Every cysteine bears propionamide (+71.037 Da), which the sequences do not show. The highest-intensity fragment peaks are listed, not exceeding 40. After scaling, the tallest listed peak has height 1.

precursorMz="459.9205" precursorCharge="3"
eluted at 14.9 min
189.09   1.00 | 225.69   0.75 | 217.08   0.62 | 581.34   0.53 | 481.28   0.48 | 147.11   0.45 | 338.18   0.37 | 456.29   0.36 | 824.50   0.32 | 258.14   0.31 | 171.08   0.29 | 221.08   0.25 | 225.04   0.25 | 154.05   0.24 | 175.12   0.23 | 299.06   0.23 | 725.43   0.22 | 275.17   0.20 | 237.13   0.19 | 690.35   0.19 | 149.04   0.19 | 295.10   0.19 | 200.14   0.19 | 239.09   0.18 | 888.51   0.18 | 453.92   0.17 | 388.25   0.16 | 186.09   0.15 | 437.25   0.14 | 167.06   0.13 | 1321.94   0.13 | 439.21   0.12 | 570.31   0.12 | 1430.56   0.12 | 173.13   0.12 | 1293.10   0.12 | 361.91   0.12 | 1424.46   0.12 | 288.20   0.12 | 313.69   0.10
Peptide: SESLHVSHILQK - 99%
Formula: C60H100N18O19
Calculated monoisotopic mass: 1376.7412 Da
Precursor error: -1.1 ppm
Share of listed intensity explained: 51%
Backbone bonds with an ion: 8 of 11
Source protein: Glia-derived nexin (Serpine2, Q07235)
Position in protein: 330-341
Taxon: Mus musculus
Measured neutral mass: 1376.740 Da
Residues the ladder does not order: S1-E2, S3-L4, S7-H8
Assignments: y1 147.11, a2 189.09, b2 217.08, int(HV) 237.13, y2-17 258.14, y2 275.17, int(SLH) 338.18, y3 388.25, int(SLHV) 437.25, b8(2+) 439.21, precursor-18(3+) 453.92, y8(2+) 481.28, y10(2+) 581.34, y6 725.43, y7 824.50

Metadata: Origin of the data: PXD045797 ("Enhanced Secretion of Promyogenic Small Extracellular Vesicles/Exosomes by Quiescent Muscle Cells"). The analysed material came from Mus musculus. Experimental condition: strain: C2C12A2 myoblast subclone; material: small extracellular vesicles (exosomes) from culture supernatant; extract: ultracentrifugation exosome pellet, SDS-PAGE in-gel trypsin digest. Digestion was done with trypsin. Acquired on Orbitrap Exploris 240 with HCD.